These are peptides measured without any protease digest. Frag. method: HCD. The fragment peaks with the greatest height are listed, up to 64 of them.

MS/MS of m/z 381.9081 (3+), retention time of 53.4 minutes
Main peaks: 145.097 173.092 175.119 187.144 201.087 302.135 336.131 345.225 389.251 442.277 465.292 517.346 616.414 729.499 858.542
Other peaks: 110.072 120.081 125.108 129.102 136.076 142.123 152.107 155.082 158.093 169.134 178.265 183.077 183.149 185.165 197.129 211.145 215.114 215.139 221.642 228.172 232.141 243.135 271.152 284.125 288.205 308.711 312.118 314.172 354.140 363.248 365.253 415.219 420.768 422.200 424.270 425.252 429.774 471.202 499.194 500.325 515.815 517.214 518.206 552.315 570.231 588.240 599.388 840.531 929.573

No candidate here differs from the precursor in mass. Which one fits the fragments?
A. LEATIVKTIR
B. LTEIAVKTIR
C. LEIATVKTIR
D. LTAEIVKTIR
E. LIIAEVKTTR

D, LTAEIVKTIR. Totals of matched b and y ions: 12 for A, 10 for B, 8 for C, 15 for D and 2 for E.

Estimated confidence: 99%
Peak annotations: {"internal TA-CO": 145.10, "internal TA-H2O": 155.08, "y(1)-NH3+": 158.09, "internal TA": 173.09, "y(1)+": 175.12, "internal AE-H2O": 183.08, "a(2)+": 187.14, "b(2)-H2O+": 197.13, "internal AE": 201.09, "b(2)+": 215.14, "internal VK": 228.17, "internal EI": 243.14, "internal TAE-H2O": 284.13, "y(2)+": 288.21, "internal TAE": 302.14, "y(5)++": 308.71, "internal AEI": 314.17, "y(6)++": 365.25, "y(3)+": 389.25, "b(4)+": 415.22, "y(7)-H2O++": 420.77, "y(7)++": 429.77, "y(8)++": 465.29, "y(4)-NH3+": 500.33, "y(9)++": 515.82, "y(4)+": 517.35, "y(5)-NH3+": 599.39, "y(5)+": 616.41, "y(6)+": 729.50, "y(7)-H2O+": 840.53, "y(7)+": 858.54, "y(8)+": 929.57}